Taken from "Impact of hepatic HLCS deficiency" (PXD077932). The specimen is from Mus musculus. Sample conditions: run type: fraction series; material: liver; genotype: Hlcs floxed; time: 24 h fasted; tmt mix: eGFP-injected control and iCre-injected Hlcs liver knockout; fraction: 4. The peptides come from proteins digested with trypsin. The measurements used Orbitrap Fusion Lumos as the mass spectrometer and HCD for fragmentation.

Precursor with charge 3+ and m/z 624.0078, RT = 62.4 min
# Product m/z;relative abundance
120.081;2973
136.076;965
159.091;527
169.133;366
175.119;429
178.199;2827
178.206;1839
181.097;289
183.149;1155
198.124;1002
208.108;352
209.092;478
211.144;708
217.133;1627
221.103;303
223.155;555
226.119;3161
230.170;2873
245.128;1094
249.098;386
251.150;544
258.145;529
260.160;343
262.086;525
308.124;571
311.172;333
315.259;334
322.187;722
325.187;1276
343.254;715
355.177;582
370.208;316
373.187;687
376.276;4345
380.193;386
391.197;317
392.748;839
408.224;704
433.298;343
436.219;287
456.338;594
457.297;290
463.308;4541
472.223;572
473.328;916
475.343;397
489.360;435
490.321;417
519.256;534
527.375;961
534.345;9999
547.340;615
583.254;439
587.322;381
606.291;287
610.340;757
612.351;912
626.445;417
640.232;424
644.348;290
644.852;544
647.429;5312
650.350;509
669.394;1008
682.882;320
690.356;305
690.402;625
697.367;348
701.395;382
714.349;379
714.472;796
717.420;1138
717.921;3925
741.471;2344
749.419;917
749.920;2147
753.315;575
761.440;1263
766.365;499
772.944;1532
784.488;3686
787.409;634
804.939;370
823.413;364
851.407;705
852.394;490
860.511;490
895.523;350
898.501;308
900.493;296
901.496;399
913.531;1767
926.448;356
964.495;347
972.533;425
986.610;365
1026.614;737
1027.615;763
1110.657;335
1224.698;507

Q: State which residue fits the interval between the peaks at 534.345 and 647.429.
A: A difference of 113.084 is observed; it matches leucine or isoleucine (L/I), residue mass 113.084.

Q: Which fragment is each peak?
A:
ion	m/z
y3+	534.35
y4+	647.43
y2+	463.31
y1+	376.28
y5+	784.49
int. PQ	226.12
F immonium	120.08
tag ion	230.17
y6+	913.53
a2+	217.13
int. PLN	325.19
int. PL-CO	183.15
y11-CH4SO++	717.42
b2+	245.13
int. PQ-CO	198.12
y11++	749.42
y9-CH4SO++	612.35
y5++	392.75
y7+ 13C	1027.62
y7+	1026.61
int. HLA	322.19
int. PL	211.14
b3+	373.19
b3-H2O+	355.18
int. PLNM[Oxidation]	472.22
y2-H2O++	223.16
int. HL	251.15
int. NM[Oxidation]	262.09
int. LEH	380.19
int. PLNM[Oxidation]LE	714.35
y12-NH3++	804.94
y6-H2O+	895.52
b6+	697.37
y9++	644.35

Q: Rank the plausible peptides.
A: FPQPLNM[Oxidation]LEHLASK[TMT6plex]
Est. probability: 0.99